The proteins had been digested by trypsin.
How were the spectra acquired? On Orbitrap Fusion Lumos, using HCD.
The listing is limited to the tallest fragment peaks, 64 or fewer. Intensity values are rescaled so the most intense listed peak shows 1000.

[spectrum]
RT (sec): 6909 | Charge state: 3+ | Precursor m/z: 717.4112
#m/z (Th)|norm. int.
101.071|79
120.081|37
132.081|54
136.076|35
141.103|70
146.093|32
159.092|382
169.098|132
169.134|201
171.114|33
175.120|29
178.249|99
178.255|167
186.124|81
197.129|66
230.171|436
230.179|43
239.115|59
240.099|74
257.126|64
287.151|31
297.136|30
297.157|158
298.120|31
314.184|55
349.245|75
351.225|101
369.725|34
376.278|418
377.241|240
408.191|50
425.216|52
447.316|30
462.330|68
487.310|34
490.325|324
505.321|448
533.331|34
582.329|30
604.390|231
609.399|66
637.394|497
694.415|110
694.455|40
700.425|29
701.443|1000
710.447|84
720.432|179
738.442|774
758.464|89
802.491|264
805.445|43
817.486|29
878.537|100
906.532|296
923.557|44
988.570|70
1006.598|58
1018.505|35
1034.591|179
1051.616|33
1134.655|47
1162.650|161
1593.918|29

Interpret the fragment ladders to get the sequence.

Precursor neutral mass is 2149.212 Da (m/z 717.4112, charge state 3+).

y ladder from the C-terminus, baseline water + proton = 19.018:
y1 376.278: +357.260 = K(+229.16)
y2 505.321: +129.043 = E
y3 604.390: +99.069 = V
y4 701.443: +97.053 = P
y5 802.491: +101.048 = T
y6 988.570: +186.079 = W
Gap from the last y ion to MH+: 1161.65 = a gap (residues unknown)

Start at 1.007 (a proton) and follow the b series from the N-terminus:
b1 377.241: +376.234 = F with the terminal +229.16
b2 490.325: +113.084 = L/I
b3 637.394: +147.069 = F
b4 738.442: +101.048 = T
b6 906.532: +168.090 = a gap consistent with A + P
b7 1034.591: +128.059 = Q
b8 1162.650: +128.059 = Q

These steps get as far as [+229.1629]-FLFT[168.090]QQWTPVEK[+229.1629], leaving the gaps open. L = Leu or Ile.

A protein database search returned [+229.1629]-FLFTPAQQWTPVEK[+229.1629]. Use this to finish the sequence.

168.090: PA, 168.090 by calculation
Peptide mass: 2149.198 Da (calculated).

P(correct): 99%
Peak identities: y4 at 701.443, b4 at 738.442, b3 at 637.394, y2 at 505.321, intact tag at 230.171, y1 at 376.278, imm W at 159.092, b2 at 490.325, b6 at 906.532, y5 at 802.491, b1 at 377.241, y3 at 604.390, internal PV-CO at 169.134, b7 at 1034.591, b4-H2O at 720.432, b8 at 1162.650, internal PAQ at 297.157, internal PA at 169.098, y4^2 at 351.225, a6 at 878.537, a4 at 710.447, imm Q at 101.071, a1 at 349.245, internal PA-CO at 141.103, y6 at 988.570, a2 at 462.330, internal PV at 197.129, a3 at 609.399, internal QQ at 257.126, a7 at 1006.598, internal PAQQ at 425.216, a8 at 1134.655, imm F at 120.081, y2-H2O at 487.310, b5-H2O at 817.486